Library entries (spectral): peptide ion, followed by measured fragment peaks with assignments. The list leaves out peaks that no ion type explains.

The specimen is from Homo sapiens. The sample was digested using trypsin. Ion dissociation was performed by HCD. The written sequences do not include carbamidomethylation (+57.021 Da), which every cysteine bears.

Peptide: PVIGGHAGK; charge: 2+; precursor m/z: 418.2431
110.072 6 immonium H
129.103 9 y1-H2O+
130.087 2 y1-NH3+
147.113 5 y1+
169.134 100 a2+
186.124 2 y2-H2O+
197.129 49 b2+
204.135 5 y2+
209.104 2 internal HA
252.109 5 internal GGH
275.172 7 y3+
281.161 3 b6++
310.213 2 b3+
323.147 9 internal GGHA
365.194 7 internal IGGH
412.231 4 y4+
469.252 5 y5+
526.274 31 y6+
561.320 2 b6+
639.358 76 y7+
738.426 21 y8+
How sure: 99%

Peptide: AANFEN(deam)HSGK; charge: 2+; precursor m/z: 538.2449
110.072 67 immonium H
115.087 100 a2+
120.081 35 immonium F
129.103 74 y1-H2O+
130.087 32 y1-NH3+
143.082 93 b2+
147.113 95 y1+
158.094 26 internal AN-CO
186.088 24 internal AN
204.135 23 y2+
257.125 59 b3+
291.166 54 y3+
428.222 62 y4+
458.697 21 y8-NH3++
467.205 31 y8++
502.728 17 y9++
525.245 23 y5-H2O+
543.252 89 y5+
654.287 41 y6-H2O+
672.293 81 y6+
801.357 19 y7-H2O+
819.363 83 y7+
915.402 19 y8-H2O+
916.386 28 y8-NH3+
933.410 56 y8+
How sure: 99%

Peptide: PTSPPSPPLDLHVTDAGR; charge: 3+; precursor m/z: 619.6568
110.072 30 immonium H
171.113 89 a2+
175.119 43 y1+
181.097 22 b2-H2O+
199.108 15 b2+
268.130 25 b3-H2O+
282.146 14 internal SPP
303.178 22 y3+
378.192 12 y7++
434.736 15 y8++
483.242 13 y9-H2O++
519.251 22 y5+
524.611 50 y15+++
645.846 100 y12++
689.367 15 y13++
737.888 22 y14++
786.415 67 y15++
868.461 12 y8+
How sure: 99%

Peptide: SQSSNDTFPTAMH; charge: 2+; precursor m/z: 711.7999
101.072 5 immonium Q
110.072 17 immonium H
156.077 46 y1+
188.103 6 a2+
198.087 5 b2-H2O+
199.072 13 b2-NH3+
216.098 82 b2+
270.145 7 internal PTA
285.121 6 b3-H2O+
286.104 6 b3-NH3+
287.117 18 y2+
303.130 18 b3+
358.155 12 y3+
372.153 6 b4-H2O+
401.187 11 internal PTAM
404.140 6 internal SSND
459.201 9 y4+
538.245 8 y5-H2O+
556.256 100 y5+
703.328 23 y6+
804.365 18 y7+
919.397 11 y8+
1033.435 12 y9+
1120.466 13 y10+
1190.496 6 y11-NH3+
1207.505 44 y11+
How sure: 99%

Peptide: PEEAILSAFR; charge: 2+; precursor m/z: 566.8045
102.056 15 immonium E
120.081 55 immonium F
175.119 64 y1+
199.108 71 a2+
227.103 74 b2+
356.146 33 b3+
427.185 34 b4+
480.257 37 y4+
593.344 86 y5+
706.425 41 y6+
777.465 52 y7+
906.505 100 y8+
1035.550 61 y9+
How sure: 99%